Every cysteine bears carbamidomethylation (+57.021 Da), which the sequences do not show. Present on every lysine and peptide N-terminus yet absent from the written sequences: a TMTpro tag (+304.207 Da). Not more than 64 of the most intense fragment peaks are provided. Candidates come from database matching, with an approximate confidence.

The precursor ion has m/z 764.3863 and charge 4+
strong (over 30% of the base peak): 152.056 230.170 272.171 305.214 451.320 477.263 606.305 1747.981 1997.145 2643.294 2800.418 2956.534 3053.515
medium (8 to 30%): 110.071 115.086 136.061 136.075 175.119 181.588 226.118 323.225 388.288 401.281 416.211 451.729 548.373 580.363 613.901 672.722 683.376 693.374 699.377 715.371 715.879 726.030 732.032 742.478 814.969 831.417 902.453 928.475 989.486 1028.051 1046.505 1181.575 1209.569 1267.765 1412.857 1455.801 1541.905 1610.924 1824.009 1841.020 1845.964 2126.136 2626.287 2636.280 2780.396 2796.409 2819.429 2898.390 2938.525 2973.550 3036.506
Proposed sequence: GDEPQASGYHS[Phospho]EGETLKEK
Reliability: near certain
Modifications: phosphorylation on S11 | Mass error: -0.1 ppm | Share of listed intensity explained: 38% | Bond coverage: 12 of 18 | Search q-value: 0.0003 | Order not shown by the fragments: G1-D2, P4-Q5, H10-S11, G13-E14, T15-K17
What each peak is:
imm(H) 110.07
imm(Y) 136.08
cleaved tag 305.21
y1 451.32
b2 477.26
y2 580.36
b3 606.31
y5(2+) 613.90
b5 831.42
b6 902.45
b7 989.49
y13-98(2+) 1028.05
b8 1046.51
a9 1181.58
b9 1209.57
y7 1412.86
y8 1541.91
y9-98 1610.92
y10-98 1747.98
y10 1845.96
y14-98 2126.14

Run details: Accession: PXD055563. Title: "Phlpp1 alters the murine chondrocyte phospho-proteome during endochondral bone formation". This sample is of Mus musculus origin. Recorded for this sample: material: chondrocytes; extract: phosphopeptide enriched (Fe-NTA); fraction: 02. Protease used: trypsin. Acquisition instrument: Orbitrap Fusion Lumos.